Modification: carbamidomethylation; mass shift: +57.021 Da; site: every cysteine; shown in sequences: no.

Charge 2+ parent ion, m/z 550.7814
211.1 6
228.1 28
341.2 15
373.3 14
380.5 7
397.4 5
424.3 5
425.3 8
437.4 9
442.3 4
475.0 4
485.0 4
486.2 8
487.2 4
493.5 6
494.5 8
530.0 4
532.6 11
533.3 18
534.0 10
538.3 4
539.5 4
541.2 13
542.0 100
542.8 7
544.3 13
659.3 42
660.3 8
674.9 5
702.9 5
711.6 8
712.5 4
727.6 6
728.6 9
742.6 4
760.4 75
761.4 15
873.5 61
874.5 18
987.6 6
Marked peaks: parent-H2O++ (542.0), y7 (760.4), y8 (873.5), y6 (659.3), b2 (228.1), y8 isotope (874.5), b3 (341.2), y7 isotope (761.4), y3 (373.3), y5 (544.3), y8++ (437.4), b7 (728.6), b4-NH3 (425.3), y6 isotope (660.3), y9++ (494.5), b2-NH3 (211.1), y9 (987.6), b4-H2O (424.3), b4 (442.3), y4 (487.2)
Potential peptides:
1. LNLTDGNPEK, 99%
Modified residues: none
Molecular formula: C46H77N13O18
Error: -2.5 ppm
Share of listed intensity explained: 77%
Bond coverage: 7 of 9
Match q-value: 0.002
From protein: Uncharacterized oxidoreductase YoxD (yoxD, P14802)
Position in protein: 196-205
Observed mass: 1099.548 Da
Termini: one end was not made by the enzyme
Residues whose order the peaks leave open: P8-K10

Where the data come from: Species: Bacillus subtilis subsp. subtilis str. 168. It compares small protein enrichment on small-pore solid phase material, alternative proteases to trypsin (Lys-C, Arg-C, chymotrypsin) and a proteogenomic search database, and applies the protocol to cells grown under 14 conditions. Sample details: strain: 168 trp+; material: cells (intracellular proteins); extract: Lys-C digest; method: LTQ Orbitrap Elite, CID. Digestion: trypsin. Ions fragmented via CID. Fragment masses are of low resolution, good to about 0.5 m/z.